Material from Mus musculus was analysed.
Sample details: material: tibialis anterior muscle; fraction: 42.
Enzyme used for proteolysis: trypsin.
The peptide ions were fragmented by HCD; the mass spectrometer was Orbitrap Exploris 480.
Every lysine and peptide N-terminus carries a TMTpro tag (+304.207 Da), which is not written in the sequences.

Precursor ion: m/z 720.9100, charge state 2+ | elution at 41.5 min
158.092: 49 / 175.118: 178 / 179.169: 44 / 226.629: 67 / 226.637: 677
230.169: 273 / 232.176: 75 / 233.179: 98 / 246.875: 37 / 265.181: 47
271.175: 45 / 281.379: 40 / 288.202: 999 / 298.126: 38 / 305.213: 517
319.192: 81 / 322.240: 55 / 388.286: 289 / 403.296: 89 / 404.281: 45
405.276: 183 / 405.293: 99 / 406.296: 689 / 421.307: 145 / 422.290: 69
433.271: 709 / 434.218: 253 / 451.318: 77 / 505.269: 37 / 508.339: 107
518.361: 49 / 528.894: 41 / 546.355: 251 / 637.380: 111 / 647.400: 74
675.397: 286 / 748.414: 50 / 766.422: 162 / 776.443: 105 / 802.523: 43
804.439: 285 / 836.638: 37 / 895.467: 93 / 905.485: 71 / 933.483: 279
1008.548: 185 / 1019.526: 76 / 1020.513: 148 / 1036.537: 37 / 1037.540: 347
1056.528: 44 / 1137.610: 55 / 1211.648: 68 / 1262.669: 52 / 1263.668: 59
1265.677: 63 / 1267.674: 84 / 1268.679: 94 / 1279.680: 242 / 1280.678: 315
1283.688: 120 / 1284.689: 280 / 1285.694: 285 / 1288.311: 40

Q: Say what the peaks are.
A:
| m/z | ion |
|---|---|
| 451.318 | y1 +K |
| 508.339 | y2 +G |
| 637.380 | y3 +E |
| 766.422 | y4 +E |
| 895.467 | y5 +E |
| 1008.548 | y6 +L |
| 433.271 | b1 +Q |
| 546.355 | b2 +L |
| 675.397 | b3 +E |
| 804.439 | b4 +E |
| 933.483 | b5 +E |
| 748.414 | y4-H2O |
| 405.276 | a1 |
| 518.361 | a2 |
| 647.400 | a3 |
| 776.443 | a4 |
| 905.485 | a5 |
| 305.213 | intact tag |

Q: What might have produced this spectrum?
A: QLEEEGK
P(correct): 99%
Alternative assignments: none found

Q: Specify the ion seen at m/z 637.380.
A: The annotation at m/z 637.380 is y3, which stands for the last 3 residues (EGK), charge 1+.

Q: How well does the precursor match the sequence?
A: The calculated m/z equals 720.9131; accordingly, the error equals -4.3 ppm.

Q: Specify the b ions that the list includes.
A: b1, b2, b3, b4 and b5.

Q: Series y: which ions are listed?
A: y1, y2, y3, y4, y5 and y6.